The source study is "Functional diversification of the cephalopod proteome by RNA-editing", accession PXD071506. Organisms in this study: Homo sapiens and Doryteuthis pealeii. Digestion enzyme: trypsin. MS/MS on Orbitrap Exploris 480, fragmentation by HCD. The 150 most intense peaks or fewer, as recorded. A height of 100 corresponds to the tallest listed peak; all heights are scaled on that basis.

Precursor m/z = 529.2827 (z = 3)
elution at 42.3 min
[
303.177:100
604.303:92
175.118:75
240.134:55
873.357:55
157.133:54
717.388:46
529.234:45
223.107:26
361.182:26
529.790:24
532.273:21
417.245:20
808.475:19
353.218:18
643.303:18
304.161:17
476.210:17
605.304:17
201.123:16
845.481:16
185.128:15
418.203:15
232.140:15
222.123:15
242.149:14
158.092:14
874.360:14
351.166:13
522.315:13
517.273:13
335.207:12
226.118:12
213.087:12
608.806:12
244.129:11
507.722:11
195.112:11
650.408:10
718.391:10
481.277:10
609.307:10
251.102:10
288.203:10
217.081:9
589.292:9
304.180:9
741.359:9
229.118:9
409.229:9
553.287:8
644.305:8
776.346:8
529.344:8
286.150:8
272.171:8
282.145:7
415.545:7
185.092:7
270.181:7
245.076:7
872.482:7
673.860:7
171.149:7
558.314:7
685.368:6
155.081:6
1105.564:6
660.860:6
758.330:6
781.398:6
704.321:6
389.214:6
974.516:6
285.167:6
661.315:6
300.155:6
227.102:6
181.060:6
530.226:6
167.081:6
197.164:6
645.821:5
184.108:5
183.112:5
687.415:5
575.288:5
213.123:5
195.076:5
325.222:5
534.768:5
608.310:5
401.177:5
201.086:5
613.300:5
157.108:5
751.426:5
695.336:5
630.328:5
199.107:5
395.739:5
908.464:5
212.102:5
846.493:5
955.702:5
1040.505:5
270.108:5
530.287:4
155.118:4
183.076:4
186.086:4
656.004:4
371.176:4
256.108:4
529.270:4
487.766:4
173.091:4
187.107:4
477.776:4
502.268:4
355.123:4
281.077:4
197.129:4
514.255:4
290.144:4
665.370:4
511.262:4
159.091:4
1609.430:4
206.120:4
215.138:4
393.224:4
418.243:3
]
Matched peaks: y1 +R (175.118), y2 +Q (303.177), y3 +D (418.203), y4 +V (517.273), y5 +S (604.303), y6 +L (717.388), y7 +K (845.481), y8 +E (974.516), y8^2+ (487.766), y9 +M (1105.564), y9^2+ (553.287), y11^2+ +LQ (673.860), b2 +[-17.0265]-QK (240.134), b3 +L (353.218), b4 +Q (481.277), b6 +ME (741.359), y1-H2O (157.108), y1-NH3 (158.092), y2-H2O (285.167), y2-NH3 (286.150), y3-NH3 (401.177), y10-H2O^2+ (608.310), y10-NH3^2+ (608.806), b2-H2O (222.123), b2-NH3 (223.107), b3-H2O (335.207), a3 (325.222), int LS-H2O (183.112), int SV (187.107), int LS (201.123), int LQ (242.149), int MEKL (502.268), y2 isotope (304.180), y5 isotope (605.304), y10-NH3^2+ isotope (609.307), y6 isotope (718.391)
Top hit: [-17.0265]-QKLQMEKLSVDQR
Match probability: 99%
Close rivals: none found
Theoretical neutral mass: 1584.8294 Da
Precursor mass error: -2.0 ppm
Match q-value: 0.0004
Source protein: Non-muscle myosin II heavy chain (Q8SWQ7)
Protein positions: 968-980
Order not fixed by the main ion series: Q1-K2